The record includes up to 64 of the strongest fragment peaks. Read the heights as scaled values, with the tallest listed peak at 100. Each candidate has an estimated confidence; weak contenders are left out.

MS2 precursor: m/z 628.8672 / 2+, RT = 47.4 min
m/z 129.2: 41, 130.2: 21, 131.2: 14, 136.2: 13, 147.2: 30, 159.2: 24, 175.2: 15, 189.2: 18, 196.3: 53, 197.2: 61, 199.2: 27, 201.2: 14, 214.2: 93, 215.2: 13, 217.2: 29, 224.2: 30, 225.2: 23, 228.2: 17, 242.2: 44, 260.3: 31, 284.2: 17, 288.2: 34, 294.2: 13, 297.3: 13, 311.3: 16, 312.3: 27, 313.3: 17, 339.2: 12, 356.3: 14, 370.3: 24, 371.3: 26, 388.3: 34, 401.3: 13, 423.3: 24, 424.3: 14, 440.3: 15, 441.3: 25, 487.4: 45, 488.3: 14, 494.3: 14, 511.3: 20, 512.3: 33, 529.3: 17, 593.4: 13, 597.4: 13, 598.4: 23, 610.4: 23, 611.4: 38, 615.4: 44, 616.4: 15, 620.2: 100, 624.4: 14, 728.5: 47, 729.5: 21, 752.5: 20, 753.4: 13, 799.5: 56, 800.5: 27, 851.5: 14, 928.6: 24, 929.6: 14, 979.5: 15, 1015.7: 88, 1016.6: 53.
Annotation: 147.2 [y1], 260.3 [y2], 388.3 [y3], 487.4 [y4], 615.4 [y5], 728.5 [y6], 799.5 [y7], 928.6 [y8], 1015.7 [y9], 242.2 [b2], 529.3 [b5], 129.2 [y1-18], 370.3 [y3-18], 371.3 [y3-17], 598.4 [y5-17], 224.2 [b2-18], 311.3 [b3-18], 312.3 [b3-17], 440.3 [b4-18], 441.3 [b4-17], 511.3 [b5-18], 512.3 [b5-17], 624.4 [b6-18], 752.5 [b7-18], 851.5 [b8-18], 979.5 [b9-18], 214.2 [a2], 620.2 [precursor-18^2+], 488.3 [y4 M+1], 616.4 [y5 M+1], 729.5 [y6 M+1], 800.5 [y7 M+1], 929.6 [y8 M+1], 1016.6 [y9 M+1]
Putative IDs:
1) QLSEALQVQLK (99%)
PTMs: none
Formula: C55H97N15O18
Calculated monoisotopic mass: 1255.7136 Da
From protein: Prokaryotic-type class I peptide chain release factors domain-containing protein (Tb10.70.7440, Q38CG3)
Organism: Trypanosoma brucei
Precursor neutral mass: 1255.720 Da

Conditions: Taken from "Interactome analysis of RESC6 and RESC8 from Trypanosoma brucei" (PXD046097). Material from Trypanosoma brucei was analysed. Sample conditions: strain: procyclic form 29-13; material: mitochondrial extract; extract: streptavidin pulldown of biotinylated proteins; genotype: RESC6-TurboID, RESC14 RNAi. Digestion protease: trypsin. Setup: Orbitrap Fusion Lumos, HCD. Fragment m/z values are accurate only to about 0.5.